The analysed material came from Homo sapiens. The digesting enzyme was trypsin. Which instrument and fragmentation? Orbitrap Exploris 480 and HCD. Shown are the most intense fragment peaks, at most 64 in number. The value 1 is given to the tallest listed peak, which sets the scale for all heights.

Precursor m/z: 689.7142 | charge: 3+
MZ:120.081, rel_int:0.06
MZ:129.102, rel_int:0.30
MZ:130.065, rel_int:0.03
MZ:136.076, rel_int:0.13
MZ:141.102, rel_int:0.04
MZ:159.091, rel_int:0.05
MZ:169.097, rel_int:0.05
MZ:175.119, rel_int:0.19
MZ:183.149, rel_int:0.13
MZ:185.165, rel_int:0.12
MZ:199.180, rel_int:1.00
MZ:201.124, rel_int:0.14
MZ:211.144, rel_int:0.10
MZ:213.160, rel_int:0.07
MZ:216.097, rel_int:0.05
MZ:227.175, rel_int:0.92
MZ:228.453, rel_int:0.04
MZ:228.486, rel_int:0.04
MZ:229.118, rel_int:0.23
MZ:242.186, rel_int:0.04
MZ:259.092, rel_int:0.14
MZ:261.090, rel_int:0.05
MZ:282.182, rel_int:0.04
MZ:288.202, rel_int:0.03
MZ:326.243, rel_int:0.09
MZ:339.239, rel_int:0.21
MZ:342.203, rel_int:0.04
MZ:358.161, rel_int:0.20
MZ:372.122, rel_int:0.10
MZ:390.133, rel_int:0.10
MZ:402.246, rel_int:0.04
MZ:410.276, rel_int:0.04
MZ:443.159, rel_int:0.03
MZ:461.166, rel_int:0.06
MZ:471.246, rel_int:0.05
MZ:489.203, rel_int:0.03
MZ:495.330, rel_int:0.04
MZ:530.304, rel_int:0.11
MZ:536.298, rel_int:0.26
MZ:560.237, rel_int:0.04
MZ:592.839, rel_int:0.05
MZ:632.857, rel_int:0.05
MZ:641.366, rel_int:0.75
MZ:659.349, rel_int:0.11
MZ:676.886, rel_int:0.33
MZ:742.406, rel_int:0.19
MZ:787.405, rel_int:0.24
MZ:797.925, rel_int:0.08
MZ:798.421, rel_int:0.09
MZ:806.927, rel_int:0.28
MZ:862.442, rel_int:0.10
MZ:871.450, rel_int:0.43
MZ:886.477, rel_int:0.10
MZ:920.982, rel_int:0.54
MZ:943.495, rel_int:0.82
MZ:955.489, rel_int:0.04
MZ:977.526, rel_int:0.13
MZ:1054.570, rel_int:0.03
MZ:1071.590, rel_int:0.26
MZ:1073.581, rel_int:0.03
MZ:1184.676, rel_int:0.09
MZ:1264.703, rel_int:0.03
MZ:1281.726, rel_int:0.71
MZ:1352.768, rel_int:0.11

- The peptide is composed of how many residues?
  Residues: 18.

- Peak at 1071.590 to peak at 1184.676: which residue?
  The difference is 113.086, which corresponds to leucine or isoleucine (L/I), residue mass 113.084.

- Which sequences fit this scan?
  1. ILVEEMAPLKGVQEQQVR - secure

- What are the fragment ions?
  199.180: a_2 | 227.175: b_2 | 943.495: y_8 | 641.366: y_11++ | 1281.726: y_11 | 920.982: y_16++ | 871.450: y_15++ | 676.886: y_12++ | 806.927: y_14++ | 1071.590: y_9 | 536.298: y_9++ | 787.405: y_6 | 229.118: int. VE | 339.239: int. PLK | 358.161: int. VEE | 742.406: y_13++ | 175.119: y_1 | 201.124: int. VE-CO | 259.092: int. EE | 977.526: y_17++ | 183.149: int. PL-CO | 185.165: int. LV-CO | 530.304: y_4 | 659.349: y_5 | 1352.768: y_12 | 211.144: int. PL | 372.122: int. EEM-H2O | 862.442: y_15-H2O++ | 886.477: y_7 | 390.133: int. EEM | 1184.676: y_10 | 798.421: y_14-NH3++ | 326.243: b_3 | 797.925: y_14-H2O++ | 213.160: int. LV | 471.246: int. LVEE | 632.857: y_11-NH3++ | 592.839: y_10++ | 169.097: int. AP | 261.090: int. EM | 342.203: int. LVE | 242.186: int. LK | 141.102: int. AP-CO | 410.276: int. APLK | 282.182: int. APL | 495.330: int. PLKGV | 402.246: y_3 | 489.203: int. VEEM | 1264.703: y_11-NH3 | 1054.570: y_9-NH3

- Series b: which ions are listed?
  b2 and b3.